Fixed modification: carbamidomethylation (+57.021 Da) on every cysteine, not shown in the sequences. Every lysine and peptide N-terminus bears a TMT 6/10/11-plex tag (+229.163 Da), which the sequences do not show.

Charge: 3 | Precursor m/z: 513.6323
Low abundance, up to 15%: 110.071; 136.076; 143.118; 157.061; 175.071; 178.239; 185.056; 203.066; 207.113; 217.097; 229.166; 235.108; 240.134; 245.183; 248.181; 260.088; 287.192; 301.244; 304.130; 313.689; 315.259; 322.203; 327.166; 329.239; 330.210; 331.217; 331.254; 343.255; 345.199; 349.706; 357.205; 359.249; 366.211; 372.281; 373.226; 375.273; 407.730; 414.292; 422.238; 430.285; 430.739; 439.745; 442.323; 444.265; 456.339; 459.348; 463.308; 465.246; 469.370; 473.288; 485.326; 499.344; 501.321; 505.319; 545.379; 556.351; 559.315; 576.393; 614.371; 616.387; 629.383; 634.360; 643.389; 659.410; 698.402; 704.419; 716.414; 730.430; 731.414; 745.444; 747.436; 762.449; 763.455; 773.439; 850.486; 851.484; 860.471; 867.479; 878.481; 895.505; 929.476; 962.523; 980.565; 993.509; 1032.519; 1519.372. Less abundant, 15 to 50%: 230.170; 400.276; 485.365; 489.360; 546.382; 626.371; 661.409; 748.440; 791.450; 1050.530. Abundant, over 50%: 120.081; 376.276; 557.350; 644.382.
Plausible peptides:
  VLN(+0.98)SFSDGLK, 0.99
PTMs: deamidation on N3; Molecular formula: C64[13C]8H117N13[15N]2O21; Monoisotopic mass: 1537.8758 Da; Mass error: -0.4 ppm; Backbone bonds with an ion: 9 of 9; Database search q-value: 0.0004
Labelled peaks: 120.081 -> imm(F); 175.071 -> int(N(+0.98)S-CO); 185.056 -> int(N(+0.98)S-H2O); 203.066 -> int(N(+0.98)S); 207.113 -> int(SF-CO); 217.097 -> int(SF-H2O); 230.170 -> cleaved tag; 235.108 -> int(SF); 245.183 -> y(2)++; 260.088 -> int(SDG); 301.244 -> a(1); 322.203 -> y(4)-H2O++; 329.239 -> b(1); 359.249 -> y(1)-NH3; 366.211 -> y(5)-NH3++; 376.276 -> y(1); 439.745 -> y(6)-NH3++; 442.323 -> b(2); 489.360 -> y(2); 546.382 -> y(3); 557.350 -> b(3); 616.387 -> a(4); 626.371 -> b(4)-H2O; 644.382 -> b(4); 661.409 -> y(4); 730.430 -> y(5)-H2O; 731.414 -> y(5)-NH3; 748.440 -> y(5); 763.455 -> a(5); 773.439 -> b(5)-H2O; 791.450 -> b(5); 850.486 -> a(6); 860.471 -> b(6)-H2O; 878.481 -> b(6); 895.505 -> y(6); 993.509 -> b(7); 1032.519 -> b(8)-H2O; 1050.530 -> b(8)

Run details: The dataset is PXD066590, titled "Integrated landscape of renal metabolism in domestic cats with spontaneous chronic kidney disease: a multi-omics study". This one is from Felis catus. The sample: material: kidney medulla. The sample was digested using trypsin. The data come from Orbitrap Fusion Lumos.